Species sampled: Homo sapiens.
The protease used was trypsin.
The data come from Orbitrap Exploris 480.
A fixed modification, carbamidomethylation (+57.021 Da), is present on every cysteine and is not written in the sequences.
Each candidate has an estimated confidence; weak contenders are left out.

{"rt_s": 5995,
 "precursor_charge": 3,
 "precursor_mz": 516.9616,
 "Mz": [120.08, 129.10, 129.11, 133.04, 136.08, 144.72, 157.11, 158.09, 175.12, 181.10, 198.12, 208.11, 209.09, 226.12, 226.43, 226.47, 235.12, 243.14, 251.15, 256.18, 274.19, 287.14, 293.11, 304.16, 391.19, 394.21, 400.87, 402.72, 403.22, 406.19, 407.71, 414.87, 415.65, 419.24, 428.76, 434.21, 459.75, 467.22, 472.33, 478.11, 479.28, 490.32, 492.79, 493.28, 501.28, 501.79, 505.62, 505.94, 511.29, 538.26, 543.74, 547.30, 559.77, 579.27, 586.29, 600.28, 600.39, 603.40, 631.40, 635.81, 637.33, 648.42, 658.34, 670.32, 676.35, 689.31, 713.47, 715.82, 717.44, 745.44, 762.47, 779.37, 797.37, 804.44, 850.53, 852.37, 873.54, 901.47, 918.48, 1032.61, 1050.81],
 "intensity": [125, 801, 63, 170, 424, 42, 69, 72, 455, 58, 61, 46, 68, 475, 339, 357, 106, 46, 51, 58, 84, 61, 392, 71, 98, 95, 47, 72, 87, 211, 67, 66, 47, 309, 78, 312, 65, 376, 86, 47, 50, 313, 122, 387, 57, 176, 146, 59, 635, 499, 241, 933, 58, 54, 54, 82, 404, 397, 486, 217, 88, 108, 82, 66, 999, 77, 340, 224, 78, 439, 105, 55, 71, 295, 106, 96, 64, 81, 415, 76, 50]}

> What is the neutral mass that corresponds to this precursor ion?
M = (m/z − 1.00728) × 3 = 1547.863 Da.

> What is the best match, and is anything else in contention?
RVYVINKEICVR
Posterior probability: 99%

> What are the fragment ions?
ion	m/z
y1	175.12
y2	274.19
y3	434.21
y4	547.30
y5	676.35
y6	804.44
y6++	402.72
y7	918.48
y7++	459.75
b2	256.18
b3	419.24
b5	631.40
b6	745.44
b7	873.54
b8++	501.79
y1-H2O	157.11
y1-NH3	158.09
y5-H2O	658.34
y6-NH3++	394.21
y7-NH3	901.47
b2-NH3++	120.08
b4-NH3	501.28
b7-NH3++	428.76
b8-H2O++	492.79
b8-NH3++	493.28
a1	129.11
a5	603.40
a6	717.44
prec-NH3+++	511.29
C(cam) immonium	133.04
Y immonium	136.08
Probably co-isolated: YCEKRDPHLACVAYER/4 at m/z 517.49, with y2 304.16, y3 467.22, y4 538.26, y5 637.33, y6 797.37, b6 852.37